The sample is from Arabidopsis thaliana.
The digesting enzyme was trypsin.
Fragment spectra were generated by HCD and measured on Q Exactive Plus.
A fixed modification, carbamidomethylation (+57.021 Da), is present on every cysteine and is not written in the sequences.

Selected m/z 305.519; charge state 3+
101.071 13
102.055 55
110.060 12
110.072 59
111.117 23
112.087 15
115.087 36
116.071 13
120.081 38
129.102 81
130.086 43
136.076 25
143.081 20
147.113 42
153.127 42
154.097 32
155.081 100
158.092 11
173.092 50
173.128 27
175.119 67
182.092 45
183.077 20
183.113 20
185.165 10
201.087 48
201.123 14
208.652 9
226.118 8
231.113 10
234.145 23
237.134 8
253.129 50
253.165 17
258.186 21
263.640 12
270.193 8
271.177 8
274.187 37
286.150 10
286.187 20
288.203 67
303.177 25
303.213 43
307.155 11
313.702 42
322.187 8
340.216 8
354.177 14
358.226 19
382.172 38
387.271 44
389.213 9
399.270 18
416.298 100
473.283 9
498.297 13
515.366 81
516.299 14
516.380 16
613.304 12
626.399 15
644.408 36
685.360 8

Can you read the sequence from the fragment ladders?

Converting the precursor at m/z 305.519 (3+) to neutral mass gives 913.535 Da.

Starting from water plus a proton (19.018), the y series reads from the C-terminus:
y1 147.113: +128.095 = K
y2 303.213: +156.100 = R
y3 416.298: +113.085 = L/I
y4 515.366: +99.068 = V
y5 644.408: +129.042 = E
Last y ion to whole peptide (MH+): 270.13 = a gap that fits N + R (order open)

These steps get as far as (270.13 Da)EVLRK, leaving the gaps open. L stands for leucine or isoleucine, which have the same mass.

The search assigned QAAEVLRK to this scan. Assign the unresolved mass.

QAA accounts for the 270.13 gap (calc. 270.133).
Calculated mass 913.535 Da; observed 913.535 Da.

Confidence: 99%
Assigned peaks:
y3 416.298
y1-18 129.102
y4 515.366
imm E 102.055
b3-18 253.129
b2-18 182.092
y1-17 130.086
y2 303.213
y5-18^2 313.702
y1 147.113
b4-18 382.172
y5 644.408
y4^2 258.186
b2-17 183.077
y2-17 286.187
y6^2 358.226
y3-17 399.270
imm R-17 112.087
y5-18 626.399
a1 101.071
y3^2 208.652